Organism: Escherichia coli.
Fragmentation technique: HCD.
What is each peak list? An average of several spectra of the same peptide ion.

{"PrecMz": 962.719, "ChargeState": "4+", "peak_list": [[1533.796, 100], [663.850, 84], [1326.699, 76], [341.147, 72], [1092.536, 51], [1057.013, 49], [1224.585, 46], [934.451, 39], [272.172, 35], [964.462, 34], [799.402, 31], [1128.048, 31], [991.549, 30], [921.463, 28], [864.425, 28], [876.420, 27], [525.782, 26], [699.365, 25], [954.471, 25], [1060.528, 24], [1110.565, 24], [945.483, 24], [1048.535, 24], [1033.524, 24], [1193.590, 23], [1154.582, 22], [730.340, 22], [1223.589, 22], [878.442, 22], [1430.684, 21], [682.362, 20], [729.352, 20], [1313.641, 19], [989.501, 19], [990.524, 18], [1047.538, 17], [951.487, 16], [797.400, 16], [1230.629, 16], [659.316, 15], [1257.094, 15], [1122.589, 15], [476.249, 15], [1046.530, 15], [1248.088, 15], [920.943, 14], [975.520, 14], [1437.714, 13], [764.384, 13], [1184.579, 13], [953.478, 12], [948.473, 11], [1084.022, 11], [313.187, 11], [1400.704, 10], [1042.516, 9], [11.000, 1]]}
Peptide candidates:
* GAASLEEAFIAYLQEAAGQSNEAEAPPVVHDTTHAPR, 0.99
Mods: none
Chemical formula: C167H255N47O58
Calculated mass: 3846.8449 Da
Source protein: Ribosome-associated ATPase (rbbA, P37624)
Position in protein: 499-535
Fragment annotation:
y2 272.172
y6 682.362
y7 797.400
y8 934.451
y9 1033.524
y12 1326.699
y12(2+) 663.850
y13(2+) 699.365
y15(2+) 799.402
y17(2+) 920.943
y18(2+) 964.462
y20(2+) 1057.013
y21(2+) 1092.536
y22(2+) 1128.048
y36(4+) 948.473
b8 729.352
b9 876.420
b10 989.501
b11 1060.528
b12 1223.589
y21-NH3(2+) 1084.022
y24-NH3(2+) 1248.088
b11-H2O 1042.516
int. AYLQ 476.249